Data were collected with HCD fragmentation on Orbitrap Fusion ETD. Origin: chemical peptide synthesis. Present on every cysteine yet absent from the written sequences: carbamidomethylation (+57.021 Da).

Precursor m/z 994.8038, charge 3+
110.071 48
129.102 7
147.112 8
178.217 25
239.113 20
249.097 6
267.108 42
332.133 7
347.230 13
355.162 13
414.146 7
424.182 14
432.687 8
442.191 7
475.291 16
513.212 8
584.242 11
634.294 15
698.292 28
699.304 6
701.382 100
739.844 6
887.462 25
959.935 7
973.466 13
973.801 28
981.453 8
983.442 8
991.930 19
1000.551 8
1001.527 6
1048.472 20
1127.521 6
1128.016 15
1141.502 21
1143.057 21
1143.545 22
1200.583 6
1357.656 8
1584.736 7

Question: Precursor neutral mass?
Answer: Taking the proton mass 1.00728 off the m/z and then multiplying by 3 gives 2981.390 Da.

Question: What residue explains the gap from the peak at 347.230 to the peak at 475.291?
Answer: The spacing comes out at 128.061. That corresponds to glutamine (Q), residue mass 128.059.

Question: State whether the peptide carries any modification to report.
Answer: Yes. Modification(s): oxidation on M3.

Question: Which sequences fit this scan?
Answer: HEM(ox)VANPSVLCSHFNQDLWPEQSIK - secure

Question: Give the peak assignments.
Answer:
m/z 110.071: H immonium
m/z 129.102: y1-H2O
m/z 147.112: y1
m/z 239.113: a2
m/z 249.097: b2-H2O
m/z 267.108: b2
m/z 347.230: y3
m/z 355.162: internal PEQ
m/z 414.146: b3
m/z 432.687: b8-H2O++
m/z 442.191: internal PEQS
m/z 475.291: y4
m/z 513.212: b4
m/z 584.242: b5
m/z 634.294: b6-CH4SO
m/z 698.292: b6
m/z 699.304: b6 isotope
m/z 701.382: y6
m/z 887.462: y7
m/z 973.466: parent-CH4SO+++
m/z 973.801: parent-CH4SO+++ isotope
m/z 981.453: b9
m/z 991.930: b17++
m/z 1000.551: y8
m/z 1048.472: b18++
m/z 1141.502: b19++
m/z 1143.057: y19++
m/z 1143.545: y19++ isotope
m/z 1357.656: y11

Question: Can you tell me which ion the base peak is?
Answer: m/z 701.382 is identified as y6, representing the last 6 residues (PEQSIK), charge 1+.

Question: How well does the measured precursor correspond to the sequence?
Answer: Error in ppm: +3.2 (calculated m/z 994.8006).